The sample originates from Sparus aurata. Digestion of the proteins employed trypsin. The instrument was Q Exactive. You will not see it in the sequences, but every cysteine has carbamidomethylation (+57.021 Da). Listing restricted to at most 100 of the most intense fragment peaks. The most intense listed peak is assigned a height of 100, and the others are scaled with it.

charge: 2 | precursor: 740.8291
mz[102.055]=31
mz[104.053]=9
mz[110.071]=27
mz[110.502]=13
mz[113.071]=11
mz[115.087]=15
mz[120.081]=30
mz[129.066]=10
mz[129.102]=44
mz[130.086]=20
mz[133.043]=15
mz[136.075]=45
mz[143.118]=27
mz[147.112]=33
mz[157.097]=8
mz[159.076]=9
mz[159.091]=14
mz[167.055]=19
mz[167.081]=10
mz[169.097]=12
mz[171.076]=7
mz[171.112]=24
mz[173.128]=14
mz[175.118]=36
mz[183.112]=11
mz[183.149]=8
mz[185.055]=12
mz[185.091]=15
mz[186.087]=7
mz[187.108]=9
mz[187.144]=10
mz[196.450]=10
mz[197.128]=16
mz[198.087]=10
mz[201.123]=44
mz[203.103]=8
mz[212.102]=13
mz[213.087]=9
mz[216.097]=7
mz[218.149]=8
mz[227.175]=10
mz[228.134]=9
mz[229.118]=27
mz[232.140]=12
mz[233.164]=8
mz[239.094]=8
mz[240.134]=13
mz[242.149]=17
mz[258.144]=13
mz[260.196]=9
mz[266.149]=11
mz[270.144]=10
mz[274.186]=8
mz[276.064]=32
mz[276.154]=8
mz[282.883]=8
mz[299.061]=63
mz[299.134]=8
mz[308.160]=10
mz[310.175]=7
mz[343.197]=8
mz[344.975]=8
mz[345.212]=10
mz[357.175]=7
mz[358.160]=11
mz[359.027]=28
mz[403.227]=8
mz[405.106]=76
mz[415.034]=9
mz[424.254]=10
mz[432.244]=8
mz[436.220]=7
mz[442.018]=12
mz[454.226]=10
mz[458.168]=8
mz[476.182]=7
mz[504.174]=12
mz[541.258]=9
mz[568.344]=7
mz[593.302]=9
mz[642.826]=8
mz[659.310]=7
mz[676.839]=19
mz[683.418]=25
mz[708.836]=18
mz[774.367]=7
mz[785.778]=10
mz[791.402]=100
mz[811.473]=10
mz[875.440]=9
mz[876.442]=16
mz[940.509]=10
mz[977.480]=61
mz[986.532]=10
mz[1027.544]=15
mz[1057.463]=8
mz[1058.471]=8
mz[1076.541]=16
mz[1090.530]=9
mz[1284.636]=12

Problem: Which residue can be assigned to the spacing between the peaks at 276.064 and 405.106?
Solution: The residue mass of glutamate (E) is 129.043, which matches the gap of 129.042.

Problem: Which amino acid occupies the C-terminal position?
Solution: R, arginine.

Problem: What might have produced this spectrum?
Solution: {"CDEVWPYQEVR": "99%"}

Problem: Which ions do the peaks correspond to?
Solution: 102.055 (Imm-E) | 133.043 (a1) | 136.075 (Imm-Y) | 159.091 (Imm-W) | 175.118 (y1) | 274.186 (y2) | 276.064 (b2) | 357.175 (int QEV) | 403.227 (y3) | 405.106 (b3) | 476.182 (a4) | 504.174 (b4) | 791.402 (y6) | 977.480 (y7) | 1076.541 (y8)